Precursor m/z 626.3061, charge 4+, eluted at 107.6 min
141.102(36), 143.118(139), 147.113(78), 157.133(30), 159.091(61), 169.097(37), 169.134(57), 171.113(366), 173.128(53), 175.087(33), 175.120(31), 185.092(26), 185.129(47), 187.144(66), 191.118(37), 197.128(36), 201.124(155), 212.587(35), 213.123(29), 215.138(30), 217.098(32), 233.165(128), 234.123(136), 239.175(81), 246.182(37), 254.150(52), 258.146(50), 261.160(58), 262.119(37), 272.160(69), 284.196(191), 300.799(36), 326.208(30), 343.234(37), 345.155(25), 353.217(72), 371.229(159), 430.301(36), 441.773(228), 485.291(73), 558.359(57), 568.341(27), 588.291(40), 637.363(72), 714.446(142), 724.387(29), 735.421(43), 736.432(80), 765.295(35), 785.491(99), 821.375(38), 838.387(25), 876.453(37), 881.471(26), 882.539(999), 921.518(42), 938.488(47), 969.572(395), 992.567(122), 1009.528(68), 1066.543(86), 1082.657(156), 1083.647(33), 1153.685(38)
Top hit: NFTIPDHDNWPVGAGDSSFIK[+57.0215]K
Confidence in the match: 35%
Runners-up: something unlisted [65%]
Fragment matches:
141.102(36) unknown, 143.118(139) unknown, 147.113(78) y1, 157.133(30) unknown, 159.091(61) Imm-W, 169.097(37) unknown, 169.134(57) unknown, 171.113(366) unknown, 173.128(53) unknown, 175.087(33) unknown, 175.120(31) unknown, 185.092(26) unknown, 185.129(47) unknown, 187.144(66) unknown, 191.118(37) unknown, 197.128(36) unknown, 201.124(155) unknown, 212.587(35) unknown, 213.123(29) unknown, 215.138(30) unknown, 217.098(32) unknown, 233.165(128) unknown, 234.123(136) a2, 239.175(81) unknown, 246.182(37) unknown, 254.150(52) unknown, 258.146(50) unknown, 261.160(58) unknown, 262.119(37) b2, 272.160(69) unknown, 284.196(191) unknown, 300.799(36) unknown, 326.208(30) unknown, 343.234(37) unknown, 345.155(25) b3-H2O, 353.217(72) unknown, 371.229(159) unknown, 430.301(36) unknown, 441.773(228) unknown, 485.291(73) unknown, 558.359(57) unknown, 568.341(27) unknown, 588.291(40) unknown, 637.363(72) unknown, 714.446(142) unknown, 724.387(29) unknown, 735.421(43) unknown, 736.432(80) unknown, 765.295(35) unknown, 785.491(99) unknown, 821.375(38) unknown, 838.387(25) unknown, 876.453(37) unknown, 881.471(26) y7, 882.539(999) unknown, 921.518(42) unknown, 938.488(47) y8, 969.572(395) unknown, 992.567(122) unknown, 1009.528(68) y9, 1066.543(86) y10, 1082.657(156) unknown, 1083.647(33) unknown, 1153.685(38) unknown

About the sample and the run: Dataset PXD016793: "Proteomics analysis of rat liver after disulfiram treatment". Material from Rattus norvegicus was analysed. Digest: trypsin. Spectra were recorded on Q Exactive using HCD fragmentation.